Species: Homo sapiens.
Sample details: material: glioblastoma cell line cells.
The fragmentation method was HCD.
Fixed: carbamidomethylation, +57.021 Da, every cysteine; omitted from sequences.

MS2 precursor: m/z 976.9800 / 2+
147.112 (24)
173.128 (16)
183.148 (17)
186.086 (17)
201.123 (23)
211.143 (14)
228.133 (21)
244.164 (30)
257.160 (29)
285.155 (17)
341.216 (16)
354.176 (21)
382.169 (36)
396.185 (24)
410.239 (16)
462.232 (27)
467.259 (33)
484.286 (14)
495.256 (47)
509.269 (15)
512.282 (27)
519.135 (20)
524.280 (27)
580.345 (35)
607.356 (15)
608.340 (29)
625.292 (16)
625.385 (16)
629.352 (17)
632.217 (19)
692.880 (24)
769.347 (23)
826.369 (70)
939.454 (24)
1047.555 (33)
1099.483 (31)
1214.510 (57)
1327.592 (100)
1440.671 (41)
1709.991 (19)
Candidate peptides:
#1 GAGVNLILDCIGGSYWEK as its M+1 isotope (confidence 0.90)
Monoisotopic mass: 1950.9509 Da | Share of listed intensity explained: 62% | Source protein: Quinone oxidoreductase PIG3 (TP53I3, Q53FA7) | Location: 207-224 | Taxon: Homo sapiens
Peak identities: y1 = 147.112 | y3 = 462.232 | y4 = 625.292 | y6 = 769.347 | y7 = 826.369 | y8 = 939.454 | y9 = 1099.483 | y10 = 1214.510 | y11 = 1327.592 | y12 = 1440.671 | b3 = 186.086 | b4 = 285.155 | b6 = 512.282 | b5-NH3 = 382.169 | b6-NH3 = 495.256 | b7-H2O = 607.356 | b7-NH3 = 608.340 | a4 = 257.160 | a6 = 484.286 | int NL = 228.133 | int NLI = 341.216